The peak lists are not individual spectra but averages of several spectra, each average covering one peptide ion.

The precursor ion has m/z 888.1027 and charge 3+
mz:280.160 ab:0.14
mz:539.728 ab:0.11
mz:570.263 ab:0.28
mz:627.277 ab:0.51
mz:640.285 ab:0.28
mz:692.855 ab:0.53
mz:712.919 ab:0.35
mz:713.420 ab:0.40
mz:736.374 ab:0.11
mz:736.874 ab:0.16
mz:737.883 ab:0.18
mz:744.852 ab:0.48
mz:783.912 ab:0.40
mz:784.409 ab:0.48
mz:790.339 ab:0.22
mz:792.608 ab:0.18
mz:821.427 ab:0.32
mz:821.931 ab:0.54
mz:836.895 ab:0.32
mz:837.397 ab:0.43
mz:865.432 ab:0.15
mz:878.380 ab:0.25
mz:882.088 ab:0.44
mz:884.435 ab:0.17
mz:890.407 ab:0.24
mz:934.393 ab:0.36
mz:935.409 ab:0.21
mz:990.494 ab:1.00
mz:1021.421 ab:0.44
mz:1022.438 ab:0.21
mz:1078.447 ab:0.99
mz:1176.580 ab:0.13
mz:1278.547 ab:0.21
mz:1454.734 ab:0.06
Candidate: LPLFYGGGGGAPSPISLGSGSYGGPYPH
ID confidence: 90%
Elemental formula: C124H176N30O36
Theoretical neutral mass: 2661.2864 Da
Explained intensity: 55%
Order not fixed by the main ion series: L1-A11, P12-S13, P14-I15, S16-L17, G20-S21, G24-H28
Annotated peaks:
mz:280.160 ab:0.14 <unassigned>
mz:539.728 ab:0.11 <y11++>
mz:570.263 ab:0.28 <y5>
mz:627.277 ab:0.51 <y6>
mz:640.285 ab:0.28 <unassigned>
mz:692.855 ab:0.53 <unassigned>
mz:712.919 ab:0.35 <unassigned>
mz:713.420 ab:0.40 <unassigned>
mz:736.374 ab:0.11 <unassigned>
mz:736.874 ab:0.16 <unassigned>
mz:737.883 ab:0.18 <unassigned>
mz:744.852 ab:0.48 <y15++>
mz:783.912 ab:0.40 <unassigned>
mz:784.409 ab:0.48 <unassigned>
mz:790.339 ab:0.22 <y7>
mz:792.608 ab:0.18 <unassigned>
mz:821.427 ab:0.32 <unassigned>
mz:821.931 ab:0.54 <unassigned>
mz:836.895 ab:0.32 <y17++>
mz:837.397 ab:0.43 <y17++ isotope>
mz:865.432 ab:0.15 <unassigned>
mz:878.380 ab:0.25 <unassigned>
mz:882.088 ab:0.44 <p-H2O+++>
mz:884.435 ab:0.17 <unassigned>
mz:890.407 ab:0.24 <unassigned>
mz:934.393 ab:0.36 <y9>
mz:935.409 ab:0.21 <y9 isotope>
mz:990.494 ab:1.00 <b11>
mz:1021.421 ab:0.44 <y10>
mz:1022.438 ab:0.21 <y10 isotope>
mz:1078.447 ab:0.99 <y11>
mz:1176.580 ab:0.13 <unassigned>
mz:1278.547 ab:0.21 <y13>
mz:1454.734 ab:0.06 <unassigned>

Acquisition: The biological material was derived from Zea mays. The peptide ions were fragmented by CID.